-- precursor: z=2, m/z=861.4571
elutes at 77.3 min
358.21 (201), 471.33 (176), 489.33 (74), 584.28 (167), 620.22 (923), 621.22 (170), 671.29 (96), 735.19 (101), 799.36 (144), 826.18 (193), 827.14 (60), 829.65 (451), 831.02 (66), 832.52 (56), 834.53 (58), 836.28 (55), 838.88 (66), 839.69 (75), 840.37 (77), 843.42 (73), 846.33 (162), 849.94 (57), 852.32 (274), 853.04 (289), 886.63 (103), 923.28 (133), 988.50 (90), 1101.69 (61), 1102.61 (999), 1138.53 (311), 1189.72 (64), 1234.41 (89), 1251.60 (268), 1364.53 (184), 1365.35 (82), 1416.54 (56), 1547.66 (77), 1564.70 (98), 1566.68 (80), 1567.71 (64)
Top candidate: (+229.16)-QILSQSTDSLNMR (prob. 0.99)
PTMs: a TMT 6/10/11-plex tag on the N-terminus
Molecular formula: C68[13C]4H125N20[15N]O25S
Error: +0.9 ppm
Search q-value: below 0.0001
Source protein: Rho guanine nucleotide exchange factor 2 (Arhgef2, Q60875)
Protein positions: 169-181
Order not fixed by the main ion series: L10-N11
Peaks accounted for:
| m/z | ion |
|---|---|
| 358.21 | b1 |
| 471.33 | b2 |
| 584.28 | b3 |
| 620.22 | y5 |
| 621.22 | y5 iso1 |
| 671.29 | b4 |
| 735.19 | y6 |
| 799.36 | b5 |
| 836.28 | y7 |
| 852.32 | p-H2O^2 |
| 886.63 | b6 |
| 923.28 | y8 |
| 1102.61 | b8 |
| 1138.53 | y10 |
| 1189.72 | b9 |
| 1234.41 | y11-NH3 |
| 1251.60 | y11 |
| 1364.53 | y12 |
| 1365.35 | y12 iso1 |
| 1416.54 | b11 |
| 1547.66 | b12 |

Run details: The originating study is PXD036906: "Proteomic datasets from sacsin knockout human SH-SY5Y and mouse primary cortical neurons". Organism: Mus musculus. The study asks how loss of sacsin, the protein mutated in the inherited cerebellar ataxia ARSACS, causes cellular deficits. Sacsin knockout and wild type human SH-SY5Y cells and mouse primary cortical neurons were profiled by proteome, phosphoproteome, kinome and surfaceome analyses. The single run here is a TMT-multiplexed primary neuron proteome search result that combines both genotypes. The digest was prepared with trypsin. These are CID spectra. Low-resolution MS/MS; allow 0.5 m/z on fragment masses.